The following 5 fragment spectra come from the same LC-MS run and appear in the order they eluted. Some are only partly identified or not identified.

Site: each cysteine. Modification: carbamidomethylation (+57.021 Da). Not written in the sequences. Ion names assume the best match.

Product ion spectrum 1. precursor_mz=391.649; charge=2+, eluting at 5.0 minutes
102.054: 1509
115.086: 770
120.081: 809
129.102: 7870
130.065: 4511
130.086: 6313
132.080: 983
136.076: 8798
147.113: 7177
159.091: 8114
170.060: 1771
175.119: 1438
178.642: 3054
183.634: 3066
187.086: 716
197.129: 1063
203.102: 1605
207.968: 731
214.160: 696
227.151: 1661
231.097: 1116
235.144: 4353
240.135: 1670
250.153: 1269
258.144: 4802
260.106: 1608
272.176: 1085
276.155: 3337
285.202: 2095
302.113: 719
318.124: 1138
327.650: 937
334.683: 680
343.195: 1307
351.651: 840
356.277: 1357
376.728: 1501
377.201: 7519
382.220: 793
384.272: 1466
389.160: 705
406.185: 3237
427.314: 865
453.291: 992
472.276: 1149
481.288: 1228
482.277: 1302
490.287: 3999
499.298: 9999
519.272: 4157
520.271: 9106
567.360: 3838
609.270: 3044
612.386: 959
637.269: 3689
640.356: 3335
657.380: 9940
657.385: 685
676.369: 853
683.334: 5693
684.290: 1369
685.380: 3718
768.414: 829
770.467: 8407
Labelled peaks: no ion series assigned
Proposed peptides: no peptide assigned
Precursor neutral mass: 781.283 Da

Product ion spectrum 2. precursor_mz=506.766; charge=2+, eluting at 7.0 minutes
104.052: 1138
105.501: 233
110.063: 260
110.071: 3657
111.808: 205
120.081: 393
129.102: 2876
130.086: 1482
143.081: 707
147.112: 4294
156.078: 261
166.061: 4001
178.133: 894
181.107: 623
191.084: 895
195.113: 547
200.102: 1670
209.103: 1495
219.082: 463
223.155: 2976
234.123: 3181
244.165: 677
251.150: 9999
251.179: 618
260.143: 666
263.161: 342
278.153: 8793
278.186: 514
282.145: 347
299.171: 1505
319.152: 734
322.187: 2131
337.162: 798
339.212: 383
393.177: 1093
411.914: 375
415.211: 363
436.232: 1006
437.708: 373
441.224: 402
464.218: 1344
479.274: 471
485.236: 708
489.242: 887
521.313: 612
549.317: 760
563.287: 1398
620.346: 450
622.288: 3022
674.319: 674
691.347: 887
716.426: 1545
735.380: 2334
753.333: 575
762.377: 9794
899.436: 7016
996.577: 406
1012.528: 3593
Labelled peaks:
251.150	b2
762.377	y6
278.153	y2
899.436	y7
147.112	y1
110.071	imm(H)
1012.528	precursor
223.155	a2
129.102	y1-H2O
735.380	b6
130.086	y1-NH3
104.052	imm(M)
393.177	y3
485.236	QLQD internal
260.143	y2-H2O
620.346	b5
Proposed peptides: {"LHQLQDMK": "20%", "LHQLQMDK": "10%", "something unlisted": "70%"}
These differ by one swap of neighbours.
Precursor neutral mass: 1011.517 Da

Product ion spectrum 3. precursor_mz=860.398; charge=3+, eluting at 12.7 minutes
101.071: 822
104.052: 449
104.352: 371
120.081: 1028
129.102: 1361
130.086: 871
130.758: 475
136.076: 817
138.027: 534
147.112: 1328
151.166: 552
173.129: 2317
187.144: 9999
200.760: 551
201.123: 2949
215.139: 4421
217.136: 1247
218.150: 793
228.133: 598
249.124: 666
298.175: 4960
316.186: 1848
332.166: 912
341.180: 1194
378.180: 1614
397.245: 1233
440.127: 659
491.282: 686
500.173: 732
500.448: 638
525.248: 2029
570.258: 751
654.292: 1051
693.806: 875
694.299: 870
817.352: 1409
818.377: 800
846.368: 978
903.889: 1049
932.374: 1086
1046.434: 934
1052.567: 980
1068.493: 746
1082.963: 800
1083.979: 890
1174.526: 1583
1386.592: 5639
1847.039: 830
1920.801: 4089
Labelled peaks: no ion series assigned
Proposed peptides: not identified
Precursor neutral mass: 2578.172 Da

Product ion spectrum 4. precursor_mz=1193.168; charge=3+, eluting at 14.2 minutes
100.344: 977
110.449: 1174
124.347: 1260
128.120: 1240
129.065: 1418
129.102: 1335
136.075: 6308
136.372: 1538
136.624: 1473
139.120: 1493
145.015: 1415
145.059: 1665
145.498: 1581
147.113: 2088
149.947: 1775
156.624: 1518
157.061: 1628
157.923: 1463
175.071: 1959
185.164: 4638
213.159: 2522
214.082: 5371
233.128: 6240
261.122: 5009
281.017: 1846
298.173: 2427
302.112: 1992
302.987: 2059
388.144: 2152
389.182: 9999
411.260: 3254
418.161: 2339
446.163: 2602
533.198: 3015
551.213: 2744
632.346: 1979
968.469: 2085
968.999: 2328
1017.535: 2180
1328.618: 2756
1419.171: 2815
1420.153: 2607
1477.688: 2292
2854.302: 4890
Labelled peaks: no ion series assigned
Proposed peptides: not identified
Precursor neutral mass: 3576.482 Da

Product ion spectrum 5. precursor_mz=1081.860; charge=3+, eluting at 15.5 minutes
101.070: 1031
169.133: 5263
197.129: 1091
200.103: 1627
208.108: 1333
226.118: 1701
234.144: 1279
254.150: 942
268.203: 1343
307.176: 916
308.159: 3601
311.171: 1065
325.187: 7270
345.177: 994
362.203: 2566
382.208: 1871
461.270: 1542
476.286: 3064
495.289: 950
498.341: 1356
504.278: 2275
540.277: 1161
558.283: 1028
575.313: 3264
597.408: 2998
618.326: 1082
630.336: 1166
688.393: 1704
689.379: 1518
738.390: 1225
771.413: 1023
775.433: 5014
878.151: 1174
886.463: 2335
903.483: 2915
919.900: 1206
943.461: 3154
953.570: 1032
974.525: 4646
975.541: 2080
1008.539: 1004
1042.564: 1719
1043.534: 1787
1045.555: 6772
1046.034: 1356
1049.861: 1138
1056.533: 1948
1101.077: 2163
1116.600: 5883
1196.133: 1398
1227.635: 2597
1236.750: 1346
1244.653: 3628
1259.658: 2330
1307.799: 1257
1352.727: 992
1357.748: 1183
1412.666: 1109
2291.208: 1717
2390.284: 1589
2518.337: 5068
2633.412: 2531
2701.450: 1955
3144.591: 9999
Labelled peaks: no ion series assigned
Proposed peptides: unassigned
Precursor neutral mass: 3242.558 Da

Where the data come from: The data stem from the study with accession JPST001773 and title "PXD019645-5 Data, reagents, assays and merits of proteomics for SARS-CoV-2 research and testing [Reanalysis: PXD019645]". Deep-scale proteomes of cell line models used in SARS-CoV-2 research (Calu-3, Caco-2, ACE2-transfected A549, Vero E6) and proteome changes upon viral infection of Vero E6 cells, reanalysed here. enzyme=trypsin. Acquisition instrument: Orbitrap Fusion Lumos.